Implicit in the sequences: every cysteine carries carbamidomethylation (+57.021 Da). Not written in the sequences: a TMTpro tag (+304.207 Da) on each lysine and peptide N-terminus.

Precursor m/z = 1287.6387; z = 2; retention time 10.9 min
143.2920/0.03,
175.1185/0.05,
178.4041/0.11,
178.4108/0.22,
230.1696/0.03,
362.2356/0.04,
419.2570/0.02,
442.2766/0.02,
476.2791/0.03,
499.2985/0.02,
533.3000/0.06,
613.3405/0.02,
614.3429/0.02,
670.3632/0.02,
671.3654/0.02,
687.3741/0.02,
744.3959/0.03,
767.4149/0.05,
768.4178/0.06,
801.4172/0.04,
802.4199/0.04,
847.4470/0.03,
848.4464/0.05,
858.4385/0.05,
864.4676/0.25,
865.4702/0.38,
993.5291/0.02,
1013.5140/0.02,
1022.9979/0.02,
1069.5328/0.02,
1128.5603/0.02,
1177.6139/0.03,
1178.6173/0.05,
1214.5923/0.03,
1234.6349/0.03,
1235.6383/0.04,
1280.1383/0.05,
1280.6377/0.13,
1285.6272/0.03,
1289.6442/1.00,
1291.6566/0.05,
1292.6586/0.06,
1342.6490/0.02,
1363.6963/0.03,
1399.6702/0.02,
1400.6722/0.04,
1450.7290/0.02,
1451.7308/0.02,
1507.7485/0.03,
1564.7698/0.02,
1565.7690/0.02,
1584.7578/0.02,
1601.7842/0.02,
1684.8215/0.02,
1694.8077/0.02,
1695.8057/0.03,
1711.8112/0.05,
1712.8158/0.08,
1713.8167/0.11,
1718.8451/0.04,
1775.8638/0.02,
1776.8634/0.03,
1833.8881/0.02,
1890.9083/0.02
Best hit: GGGGPGGGGPGGGSAGGPSQPPGGGGPGIR
Est. probability: 99%
PTMs: only the fixed ones | Formula: C100[13C]7H169N35[15N]2O37 | Monoisotopic mass: 2573.2656 Da | Share of listed intensity explained: 20% | Backbone bonds with an ion: 16 of 29 | Source protein: Far upstream element-binding protein 2 (KHSRP, Q92945) | Species: Homo sapiens
Peaks accounted for: [(864.4676, "y10"), (533.3000, "b4"), (858.4385, "b9"), (175.1185, "y1"), (767.4149, "y9"), (362.2356, "b1"), (801.4172, "b8"), (847.4470, "y10-17"), (744.3959, "b7"), (476.2791, "b3"), (687.3741, "b6"), (442.2766, "y4"), (1601.7842, "y20-18"), (419.2570, "b2"), (499.2985, "y5"), (613.3405, "y7"), (670.3632, "y8"), (1069.5328, "b12")]

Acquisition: Species: Homo sapiens. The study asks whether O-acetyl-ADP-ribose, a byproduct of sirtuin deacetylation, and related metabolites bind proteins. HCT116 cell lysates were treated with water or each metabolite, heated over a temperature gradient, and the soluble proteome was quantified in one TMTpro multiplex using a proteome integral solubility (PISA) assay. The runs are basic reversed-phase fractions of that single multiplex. Recorded for this sample: strain: HCT116; material: cell lysate; extract: soluble fraction after 48-58 °C heat gradient; multiplexed treatments: water control, O-acetyl-ADP-ribose, ADP-ribose, nicotinamide, NAD, AMP (1 mM each). The protease here was trypsin. Acquisition details: instrument Orbitrap Fusion Lumos, fragmentation HCD.